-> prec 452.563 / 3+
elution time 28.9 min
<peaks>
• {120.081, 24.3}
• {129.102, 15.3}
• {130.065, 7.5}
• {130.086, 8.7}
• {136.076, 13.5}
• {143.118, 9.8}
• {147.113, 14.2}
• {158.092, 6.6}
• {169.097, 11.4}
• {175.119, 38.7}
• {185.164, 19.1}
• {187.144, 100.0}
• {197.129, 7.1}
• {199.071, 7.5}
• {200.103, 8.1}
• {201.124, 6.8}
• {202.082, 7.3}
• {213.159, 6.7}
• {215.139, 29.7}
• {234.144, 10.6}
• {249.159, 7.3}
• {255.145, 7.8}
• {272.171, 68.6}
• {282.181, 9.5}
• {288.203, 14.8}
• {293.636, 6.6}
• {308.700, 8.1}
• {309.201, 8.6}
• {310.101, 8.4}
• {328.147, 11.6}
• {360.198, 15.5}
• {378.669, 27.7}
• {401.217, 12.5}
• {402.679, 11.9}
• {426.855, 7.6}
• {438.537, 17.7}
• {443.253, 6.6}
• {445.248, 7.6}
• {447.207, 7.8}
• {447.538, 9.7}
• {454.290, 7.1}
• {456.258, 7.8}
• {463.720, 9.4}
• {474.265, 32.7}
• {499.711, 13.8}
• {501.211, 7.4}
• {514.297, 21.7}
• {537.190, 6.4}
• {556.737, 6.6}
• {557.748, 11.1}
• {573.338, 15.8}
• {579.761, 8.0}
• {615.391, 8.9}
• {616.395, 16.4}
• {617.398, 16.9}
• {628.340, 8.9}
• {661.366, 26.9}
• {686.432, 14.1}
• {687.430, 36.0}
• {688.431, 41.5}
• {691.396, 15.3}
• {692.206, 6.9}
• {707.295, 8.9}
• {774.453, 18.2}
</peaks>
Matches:
- NDSQHLFIEPR, 99%
Mods: none
Elemental formula: C59H90N18O19
Calculated monoisotopic mass: 1354.6630 Da
Matched intensity: 24%
Protein match: Gem-associated protein 5 (GEMIN5, Q8TEQ6)
Neutral mass: 1354.667 Da
Order taken from the database: N1-Q4
Identified fragments: 175.119 [y1+ +R], 272.171 [y2+ +P], 401.217 [y3+ +E], 514.297 [y4+ +I], 661.366 [y5+ +F], 774.453 [y6+ +L], 456.258 [y7++ +H], 158.092 [y1-NH3+], 255.145 [y2-NH3+], 202.082 [a2+], 120.081 [Imm-F]

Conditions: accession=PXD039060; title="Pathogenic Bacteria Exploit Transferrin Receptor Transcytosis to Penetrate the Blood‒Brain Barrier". Species sampled: Homo sapiens. The study asks how meningitis-causing bacteria (NMEC, GBS and SPN) cross the blood-brain barrier, testing whether bacteria-containing vesicles fuse with transferrin receptor vesicles to allow transcytosis in human brain microvascular endothelial cells. Bacteria-containing vesicles were isolated magnetically from infected cells for proteomic analysis. Sample details: strain: HBMEC (human brain microvascular endothelial cells). The digesting enzyme was trypsin. Fragmentation: HCD; instrument: Q Exactive HF.